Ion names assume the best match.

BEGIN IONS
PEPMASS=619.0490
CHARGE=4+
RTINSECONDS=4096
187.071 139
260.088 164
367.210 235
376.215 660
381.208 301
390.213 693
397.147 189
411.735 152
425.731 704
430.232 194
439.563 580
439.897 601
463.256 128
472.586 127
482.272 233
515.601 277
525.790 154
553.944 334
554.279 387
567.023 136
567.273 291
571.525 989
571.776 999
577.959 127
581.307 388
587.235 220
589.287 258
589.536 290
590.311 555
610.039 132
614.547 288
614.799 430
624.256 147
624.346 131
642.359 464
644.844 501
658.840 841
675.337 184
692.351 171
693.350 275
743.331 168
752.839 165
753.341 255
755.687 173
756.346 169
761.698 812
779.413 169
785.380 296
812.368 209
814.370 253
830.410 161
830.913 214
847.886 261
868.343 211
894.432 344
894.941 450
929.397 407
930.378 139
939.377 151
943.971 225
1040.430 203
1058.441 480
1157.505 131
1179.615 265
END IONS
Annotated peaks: 743.331 (y8), 814.370 (y9), 929.397 (y10), 1058.441 (y11), 1157.505 (y12), 812.368 (y16^2), 847.886 (y17^2), 187.071 (b2), 642.359 (b6), 779.413 (b7), 390.213 (b7^2), 425.731 (b8^2), 482.272 (b9^2), 525.790 (b10^2), 1179.615 (b11), 590.311 (b11^2), 658.840 (b12^2), 439.563 (b12^3), 472.586 (b13^3), 515.601 (b14^3), 830.410 (b15^2), 553.944 (b15^3), 894.432 (b17^2), 943.971 (b18^2), 675.337 (b19^3), 761.698 (b22^3), 785.380 (b23^3), 1040.430 (y11-H2O), 624.346 (b6-H2O), 381.208 (b7-H2O^2), 581.307 (b11-H2O^2), 614.547 (p-H2O^4), 614.799 (p-NH3^4), 260.088 (int SGD), 397.147 (int HSGD), 439.897 (b12^3 isotope), 554.279 (b15^3 isotope), 830.913 (b15^2 isotope), 894.941 (b17^2 isotope)
Candidates, best first: {"EGRVISHAISEHVEDAGVHSGDAT": "almost certain, 99%"}
Mods: none; Chemical formula: C102H161N33O39; Intensity explained: 65%; Backbone bonds with an ion: 17 of 23; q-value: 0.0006; Protein match: Carbamoyl-phosphate synthase [ammonia], mitochondrial (Cps1, Q8C196); Protein positions: 1184-1207; Organism: Mus musculus; Measured neutral mass: 2472.167 Da; Specificity: one end was not made by the enzyme; Order taken from the database: E1-G2, R3-S6, S20-D22

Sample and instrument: Derived from Mus musculus. The sample: material: primary hepatocytes; genotype: liver-specific Cluh knockout. The peptides result from digestion with trypsin. Note that the data were acquired on Q Exactive with HCD fragmentation.